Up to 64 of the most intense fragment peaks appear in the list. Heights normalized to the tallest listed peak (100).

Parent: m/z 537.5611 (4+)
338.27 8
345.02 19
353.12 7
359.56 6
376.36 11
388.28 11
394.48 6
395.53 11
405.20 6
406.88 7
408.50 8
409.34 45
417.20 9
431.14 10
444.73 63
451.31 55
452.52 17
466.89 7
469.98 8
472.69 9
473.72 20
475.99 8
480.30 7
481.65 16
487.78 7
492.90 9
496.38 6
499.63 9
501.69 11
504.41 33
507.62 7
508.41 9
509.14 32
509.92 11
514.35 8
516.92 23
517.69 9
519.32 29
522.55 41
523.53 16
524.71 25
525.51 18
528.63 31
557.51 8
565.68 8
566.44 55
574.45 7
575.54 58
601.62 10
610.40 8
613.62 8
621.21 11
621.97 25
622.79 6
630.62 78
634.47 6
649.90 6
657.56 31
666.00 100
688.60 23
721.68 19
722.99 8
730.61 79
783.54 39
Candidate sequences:
1. K(tmtpro)AALEAQNALHNMK(tmtpro) [highly likely, 95%]
Elemental formula: C81[13C]14H161N23[15N]4O26S
Monoisotopic mass: 2146.2178 Da
Mass error: -1.2 ppm
Explained intensity: 49%
Bonds covered: 9 of 13
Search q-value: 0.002
Protein match: CUGBP Elav-like family member 1 (CELF1, Q92879)
Protein positions: 70-83
Stretches of unproven order: K1-A2, N8-A9, L10-N12
Assigned peaks: 345.02 [b4++] | 409.34 [b5++] | 444.73 [y9+++ or b6++] | 451.31 [y1] | 504.41 [b2] | 509.14 [b7++] | 575.54 [b3] | 601.62 [b9++] | 630.62 [y8++] | 666.00 [y9++] | 688.60 [b4] | 730.61 [y10++] | 783.54 [b12++]

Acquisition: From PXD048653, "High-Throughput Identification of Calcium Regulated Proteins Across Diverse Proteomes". Origin (species): Homo sapiens. Experimental condition: strain: HEK293T; material: cell lysate, soluble fraction after heating; treatment: thermal gradient 42-62 °C (PISA); fraction: 3. Proteins were proteolysed with trypsin. The instrument in this experiment was Orbitrap Eclipse; ions were fragmented by CID. Expect fragment mass errors of up to 0.5 m/z.